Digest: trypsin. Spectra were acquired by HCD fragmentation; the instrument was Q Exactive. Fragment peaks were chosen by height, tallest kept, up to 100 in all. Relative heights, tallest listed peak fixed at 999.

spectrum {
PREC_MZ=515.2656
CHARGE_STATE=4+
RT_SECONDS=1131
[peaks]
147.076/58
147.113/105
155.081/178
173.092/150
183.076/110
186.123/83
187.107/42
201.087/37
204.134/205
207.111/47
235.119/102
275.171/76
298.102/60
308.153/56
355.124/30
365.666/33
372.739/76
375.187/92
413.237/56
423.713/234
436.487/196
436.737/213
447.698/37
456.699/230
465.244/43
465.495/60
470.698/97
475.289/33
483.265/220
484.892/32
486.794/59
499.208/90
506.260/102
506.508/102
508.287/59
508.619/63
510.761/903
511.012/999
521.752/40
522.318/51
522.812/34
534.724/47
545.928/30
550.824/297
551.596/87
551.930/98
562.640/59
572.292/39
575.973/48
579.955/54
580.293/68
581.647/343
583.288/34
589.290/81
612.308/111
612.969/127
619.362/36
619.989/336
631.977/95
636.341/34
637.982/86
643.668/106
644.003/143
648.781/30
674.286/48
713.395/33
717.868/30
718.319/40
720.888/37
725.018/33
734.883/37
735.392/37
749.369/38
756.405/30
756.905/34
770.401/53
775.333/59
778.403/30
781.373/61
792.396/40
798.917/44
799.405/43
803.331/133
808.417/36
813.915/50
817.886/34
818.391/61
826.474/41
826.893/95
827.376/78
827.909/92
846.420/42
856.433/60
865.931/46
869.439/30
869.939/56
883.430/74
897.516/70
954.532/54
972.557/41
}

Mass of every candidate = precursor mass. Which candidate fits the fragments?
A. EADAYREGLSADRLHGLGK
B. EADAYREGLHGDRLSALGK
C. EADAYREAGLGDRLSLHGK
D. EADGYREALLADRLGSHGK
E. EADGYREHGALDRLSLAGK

It is E, EADGYREHGALDRLSLAGK.

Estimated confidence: 0.99
Fragment matches: 147.113: y1, 204.134: y2, 275.171: y3, 475.289: y5, 372.739: y7^2+, 486.794: y9^2+, 522.318: y10^2+, 550.824: y11^2+, 413.237: y12^3+, 508.287: y14^3+, 562.640: y15^3+, 581.647: y16^3+, 436.487: y16^4+, 619.989: y17^3+, 465.244: y17^4+, 643.668: y18^3+, 201.087: b2, 637.982: b18^3+, 186.123: y2-H2O, 187.107: y2-NH3, 183.076: b2-H2O, 298.102: b3-H2O, 355.124: b4-H2O, 674.286: b6-H2O, 803.331: b7-H2O, 470.698: b8-H2O^2+, 499.208: b9-H2O^2+, 534.724: b10-H2O^2+, 648.781: b12-H2O^2+, 826.893: b15-H2O^2+, 827.376: b15-NH3^2+, 883.430: b16-H2O^2+, 173.092: a2, 510.761: parent-H2O^4+, 511.012: parent-NH3^4+, 436.737: y16^4+ iso1, 465.495: y17^4+ iso1, 508.619: y14^3+ iso1, 644.003: y18^3+ iso1